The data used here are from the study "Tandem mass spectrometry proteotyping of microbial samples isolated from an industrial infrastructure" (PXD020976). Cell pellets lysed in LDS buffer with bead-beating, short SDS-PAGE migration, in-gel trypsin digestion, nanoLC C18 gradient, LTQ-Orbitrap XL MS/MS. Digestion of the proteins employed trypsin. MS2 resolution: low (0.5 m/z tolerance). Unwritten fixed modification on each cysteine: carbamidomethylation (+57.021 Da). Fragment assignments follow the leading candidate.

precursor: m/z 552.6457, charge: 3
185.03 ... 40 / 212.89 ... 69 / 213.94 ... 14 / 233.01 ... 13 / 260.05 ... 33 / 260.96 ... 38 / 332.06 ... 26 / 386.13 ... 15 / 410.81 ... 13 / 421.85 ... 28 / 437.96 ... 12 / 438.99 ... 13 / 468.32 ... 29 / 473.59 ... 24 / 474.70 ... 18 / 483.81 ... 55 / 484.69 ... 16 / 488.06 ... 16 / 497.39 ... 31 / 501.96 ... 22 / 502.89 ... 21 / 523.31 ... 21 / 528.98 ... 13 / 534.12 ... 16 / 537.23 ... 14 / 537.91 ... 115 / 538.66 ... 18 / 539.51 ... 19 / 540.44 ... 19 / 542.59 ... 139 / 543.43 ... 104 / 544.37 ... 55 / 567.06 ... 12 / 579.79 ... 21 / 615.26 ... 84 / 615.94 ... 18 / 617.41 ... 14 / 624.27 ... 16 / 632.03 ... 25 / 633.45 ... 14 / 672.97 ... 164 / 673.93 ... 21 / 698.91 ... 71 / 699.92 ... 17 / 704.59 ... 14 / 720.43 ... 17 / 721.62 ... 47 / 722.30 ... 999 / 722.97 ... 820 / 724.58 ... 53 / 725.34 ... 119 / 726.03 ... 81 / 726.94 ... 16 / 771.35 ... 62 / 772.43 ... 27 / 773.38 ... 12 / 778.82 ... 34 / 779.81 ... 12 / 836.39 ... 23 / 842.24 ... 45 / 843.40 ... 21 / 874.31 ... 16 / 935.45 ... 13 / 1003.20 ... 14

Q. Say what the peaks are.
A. 260.05 y2, 523.31 y9(2+), 579.79 y10(2+), 615.26 y11(2+), 672.97 y12(2+), 722.30 y13(2+), 698.91 b13(2+), 185.03 a2

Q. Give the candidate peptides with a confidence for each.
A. {"VIVDALEDVKAQDIK": 0.99}

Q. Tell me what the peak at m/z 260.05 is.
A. It is y2 at m/z 260.05: the last 2 residues (IK), charge 1+.

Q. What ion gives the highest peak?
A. The ion y13(2+) accounts for m/z 722.30: the last 13 residues (VDALEDVKAQDIK), charge 2+.